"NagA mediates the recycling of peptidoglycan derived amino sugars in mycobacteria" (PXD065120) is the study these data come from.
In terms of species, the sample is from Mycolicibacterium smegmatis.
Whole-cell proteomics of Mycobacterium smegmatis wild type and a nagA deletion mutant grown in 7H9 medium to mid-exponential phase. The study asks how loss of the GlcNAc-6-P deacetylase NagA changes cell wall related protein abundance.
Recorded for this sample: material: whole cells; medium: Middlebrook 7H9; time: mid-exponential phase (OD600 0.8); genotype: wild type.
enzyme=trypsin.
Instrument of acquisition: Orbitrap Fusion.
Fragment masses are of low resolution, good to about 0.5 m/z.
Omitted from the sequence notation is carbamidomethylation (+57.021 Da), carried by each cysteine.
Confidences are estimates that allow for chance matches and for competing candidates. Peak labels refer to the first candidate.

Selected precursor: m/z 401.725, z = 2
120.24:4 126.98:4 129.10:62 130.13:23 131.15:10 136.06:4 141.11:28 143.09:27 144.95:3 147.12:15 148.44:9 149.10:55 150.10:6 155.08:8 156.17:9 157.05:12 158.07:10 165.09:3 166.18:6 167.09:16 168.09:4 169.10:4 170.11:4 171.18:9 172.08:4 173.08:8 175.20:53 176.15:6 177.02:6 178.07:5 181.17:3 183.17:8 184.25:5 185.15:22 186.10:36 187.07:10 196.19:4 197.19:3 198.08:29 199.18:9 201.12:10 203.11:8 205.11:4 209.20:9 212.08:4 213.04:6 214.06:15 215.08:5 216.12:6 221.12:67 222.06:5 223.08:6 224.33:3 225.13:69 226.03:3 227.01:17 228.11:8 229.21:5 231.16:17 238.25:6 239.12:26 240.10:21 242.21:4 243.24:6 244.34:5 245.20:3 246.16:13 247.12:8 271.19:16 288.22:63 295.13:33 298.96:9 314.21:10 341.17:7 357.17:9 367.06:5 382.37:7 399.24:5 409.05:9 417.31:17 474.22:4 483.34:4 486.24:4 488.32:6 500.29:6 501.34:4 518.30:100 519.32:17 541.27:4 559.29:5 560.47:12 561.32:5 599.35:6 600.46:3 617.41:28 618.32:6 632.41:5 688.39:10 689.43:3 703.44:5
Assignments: 175.20 y1 | 186.10 b3 | 271.19 y2-NH3 | 288.22 y2 | 399.24 y3-H2O | 417.31 y3 | 500.29 y4-H2O | 518.30 y4 | 519.32 y4 13C | 599.35 y5-H2O | 617.41 y5 | 618.32 y5 13C | 688.39 y6 | 689.43 y6 13C
Ranking:
1. GGAVTEIR | near certain, 99%
PTMs: none
Elemental formula: C33H59N11O12
Calculated monoisotopic mass: 801.4345 Da
Backbone bonds with an ion: 6 of 7